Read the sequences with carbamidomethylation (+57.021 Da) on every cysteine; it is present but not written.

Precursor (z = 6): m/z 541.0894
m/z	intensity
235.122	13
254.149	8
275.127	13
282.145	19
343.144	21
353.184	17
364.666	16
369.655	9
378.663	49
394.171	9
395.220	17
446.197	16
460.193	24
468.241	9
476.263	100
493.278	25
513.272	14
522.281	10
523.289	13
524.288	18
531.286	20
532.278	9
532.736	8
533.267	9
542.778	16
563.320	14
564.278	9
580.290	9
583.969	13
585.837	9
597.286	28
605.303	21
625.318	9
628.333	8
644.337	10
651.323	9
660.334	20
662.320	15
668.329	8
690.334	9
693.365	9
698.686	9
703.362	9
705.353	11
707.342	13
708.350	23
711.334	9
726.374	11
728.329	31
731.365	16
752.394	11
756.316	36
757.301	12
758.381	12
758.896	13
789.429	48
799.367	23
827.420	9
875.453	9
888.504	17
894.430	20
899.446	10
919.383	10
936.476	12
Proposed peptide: HHHTDGAYFGTGFPHM[+15.9949]LFM[+15.9949]VHPEYRPK
P(correct): 0.90
Elemental formula: C149H205N41O38S2
Theoretical neutral mass: 3240.4811 Da
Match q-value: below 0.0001
Precursor neutral mass: 3240.493 Da
Residues the ladder does not order: H3-G6, F9-F13, P14-L17, F18-M19, V20-H21, P22-E23, Y24-K27
Labelled peaks: [(275.127, "b2"), (343.144, "b6²⁺"), (369.655, "b7-H2O²⁺"), (378.663, "b7²⁺"), (394.171, "b3-H2O"), (395.220, "y6²⁺"), (460.193, "b8²⁺"), (513.272, "y8²⁺"), (563.320, "y4"), (605.303, "y14³⁺"), (628.333, "y10-CH4SO²⁺"), (651.323, "y10-H2O²⁺"), (660.334, "y10²⁺"), (708.350, "y11-NH3²⁺"), (756.316, "b7"), (789.429, "y6"), (919.383, "b8")]

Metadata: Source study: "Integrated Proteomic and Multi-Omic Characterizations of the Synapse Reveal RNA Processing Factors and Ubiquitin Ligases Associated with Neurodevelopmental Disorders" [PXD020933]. The study covers Homo sapiens and Mus musculus. Conditions of this sample: strain: hiPSC-derived induced neurons; material: induced neurons; time: 3 weeks; extract: postsynaptic density fraction. Cleaved with trypsin. Acquired on Q Exactive with HCD.